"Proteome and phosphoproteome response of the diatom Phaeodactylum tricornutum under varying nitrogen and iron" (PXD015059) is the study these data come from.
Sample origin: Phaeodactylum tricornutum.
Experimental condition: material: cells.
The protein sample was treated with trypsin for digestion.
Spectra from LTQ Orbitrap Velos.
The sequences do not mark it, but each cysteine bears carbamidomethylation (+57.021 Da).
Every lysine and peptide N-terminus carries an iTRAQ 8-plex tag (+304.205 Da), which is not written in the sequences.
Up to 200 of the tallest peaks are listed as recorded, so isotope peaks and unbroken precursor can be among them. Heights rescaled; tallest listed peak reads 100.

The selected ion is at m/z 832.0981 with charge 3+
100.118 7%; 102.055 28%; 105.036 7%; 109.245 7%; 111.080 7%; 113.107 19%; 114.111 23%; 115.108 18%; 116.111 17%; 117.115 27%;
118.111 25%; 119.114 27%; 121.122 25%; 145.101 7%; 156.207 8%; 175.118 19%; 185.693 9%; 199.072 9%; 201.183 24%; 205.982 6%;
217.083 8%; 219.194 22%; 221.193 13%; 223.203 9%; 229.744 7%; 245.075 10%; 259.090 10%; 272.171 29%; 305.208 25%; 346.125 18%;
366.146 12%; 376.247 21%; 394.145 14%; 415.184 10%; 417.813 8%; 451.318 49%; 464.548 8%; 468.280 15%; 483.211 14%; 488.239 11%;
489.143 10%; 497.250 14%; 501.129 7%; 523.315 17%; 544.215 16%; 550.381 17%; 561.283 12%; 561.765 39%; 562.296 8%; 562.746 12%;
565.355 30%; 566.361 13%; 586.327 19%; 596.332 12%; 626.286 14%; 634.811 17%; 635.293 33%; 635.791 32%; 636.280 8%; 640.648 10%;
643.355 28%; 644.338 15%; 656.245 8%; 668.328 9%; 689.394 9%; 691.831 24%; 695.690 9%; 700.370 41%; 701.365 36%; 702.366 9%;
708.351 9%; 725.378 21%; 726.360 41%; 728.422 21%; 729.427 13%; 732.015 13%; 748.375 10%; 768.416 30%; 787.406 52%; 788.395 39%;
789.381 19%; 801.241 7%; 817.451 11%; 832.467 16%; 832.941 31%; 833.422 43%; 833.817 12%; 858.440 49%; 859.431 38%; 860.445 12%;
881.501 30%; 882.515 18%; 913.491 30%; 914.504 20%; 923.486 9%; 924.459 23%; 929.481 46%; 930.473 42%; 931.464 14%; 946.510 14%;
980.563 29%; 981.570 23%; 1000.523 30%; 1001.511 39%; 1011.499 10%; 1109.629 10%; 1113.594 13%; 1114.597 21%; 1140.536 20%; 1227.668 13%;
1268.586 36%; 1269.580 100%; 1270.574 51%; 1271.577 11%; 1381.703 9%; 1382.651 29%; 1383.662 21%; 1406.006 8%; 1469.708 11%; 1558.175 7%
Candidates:
- YQEPTSEELLAAASGGPSVQR [confident]
Modifications: only the fixed ones; Chemical formula: C100[13C]7H172N29[15N]O38; Error: +2.8 ppm; Backbone bonds with an ion: 14 of 20; From protein: Coatomer subunit beta (COPbeta, B7FZV8); Position in protein: 94-114; Organism: Phaeodactylum tricornutum; Observed mass: 2493.272 Da
Interpreted peaks: immonium E = 102.055, reporter ion = 113.107, reporter ion = 114.111, reporter ion = 115.108, reporter ion = 116.111, reporter ion = 117.115, reporter ion = 118.111, reporter ion = 119.114, reporter ion = 121.122, y1 = 175.118, int(SEE) = 346.125, int(EPTS) = 415.184, b1 = 468.280, y5 = 586.327, b2 = 596.332, y6 = 643.355, y7 = 700.370, b3-NH3 = 708.351, b3 = 725.378, y8 = 787.406, y9 = 858.440, b5 = 923.486, y10 = 929.481, y11 = 1000.523, y12 = 1113.594, b8 = 1268.586, b9 = 1381.703